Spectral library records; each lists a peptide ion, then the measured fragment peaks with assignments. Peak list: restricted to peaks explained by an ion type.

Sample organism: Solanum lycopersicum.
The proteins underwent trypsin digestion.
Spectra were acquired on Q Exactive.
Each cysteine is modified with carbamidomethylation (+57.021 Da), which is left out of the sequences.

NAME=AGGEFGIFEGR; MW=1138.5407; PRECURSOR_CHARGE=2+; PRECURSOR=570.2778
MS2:
115.05 / 5 <internal GG>,
120.08 / 41 <immonium F>,
129.07 / 17 <b2>,
158.09 / 4 <a3>,
159.08 / 12 <internal GE-CO>,
175.12 / 14 <y1>,
186.09 / 20 <b3>,
187.07 / 27 <internal GE>,
205.10 / 3 <internal FG>,
232.14 / 32 <y2>,
244.09 / 19 <internal GGE>,
249.12 / 4 <internal EF-CO>,
259.11 / 3 <internal EF-H2O>,
261.16 / 3 <internal IF>,
277.12 / 10 <internal EF>,
287.14 / 11 <a4>,
315.13 / 14 <b4>,
318.18 / 3 <internal FGI>,
361.18 / 18 <y3>,
391.16 / 4 <internal GGEF>,
491.23 / 4 <y4-NH3>,
508.25 / 51 <y4>,
621.34 / 21 <y5>,
678.36 / 100 <y6>,
825.43 / 78 <y7>,
954.47 / 5 <y8>,
1011.49 / 5 <y9>,
1068.52 / 5 <y10>
Certainty: very strong

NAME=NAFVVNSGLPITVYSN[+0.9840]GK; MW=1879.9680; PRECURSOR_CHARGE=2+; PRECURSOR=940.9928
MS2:
120.08 / 67 <immonium F>,
129.10 / 6 <y1-H2O>,
136.08 / 30 <immonium Y>,
147.11 / 7 <y1>,
158.09 / 10 <a2>,
171.11 / 6 <internal GL>,
186.09 / 24 <b2>,
204.13 / 7 <y2>,
219.15 / 7 <internal FV-CO>,
247.14 / 8 <internal FV>,
294.18 / 10 <internal PIT-H2O>,
301.15 / 6 <y3-H2O>,
305.16 / 10 <a3>,
312.19 / 6 <internal PIT>,
333.16 / 100 <b3>,
406.19 / 16 <y4>,
432.23 / 39 <b4>,
569.26 / 31 <y5>,
668.33 / 10 <y6>,
769.37 / 27 <y7>,
961.50 / 9 <y9-H2O>,
979.51 / 82 <y9>,
1149.61 / 22 <y11>,
1236.65 / 17 <y12>,
1350.70 / 34 <y13>,
1432.73 / 7 <y14-NH3>,
1449.76 / 37 <y14>
Certainty: strong

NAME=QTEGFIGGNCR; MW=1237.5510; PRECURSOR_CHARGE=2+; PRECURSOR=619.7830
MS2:
120.08 / 52 <immonium F>,
175.12 / 18 <y1>,
187.07 / 41 <internal EG>,
202.12 / 13 <a2>,
212.10 / 49 <b2-H2O>,
213.09 / 29 <b2-NH3>,
230.11 / 18 <b2>,
318.12 / 6 <y2-NH3>,
334.14 / 4 <internal EGF>,
341.15 / 16 <b3-H2O>,
342.13 / 6 <b3-NH3>,
398.17 / 12 <b4-H2O>,
399.15 / 59 <b4-NH3>,
506.21 / 30 <y4>,
545.23 / 11 <b5-H2O>,
546.21 / 30 <b5-NH3>,
610.78 / 57 <p-H2O 2+>,
658.33 / 4 <b6-H2O>,
659.30 / 8 <b6-NH3>,
823.39 / 37 <y7>,
863.38 / 4 <y8-NH3>,
880.41 / 100 <y8>,
991.44 / 12 <y9-H2O>,
1009.45 / 82 <y9>,
1110.50 / 23 <y10>
Certainty: very strong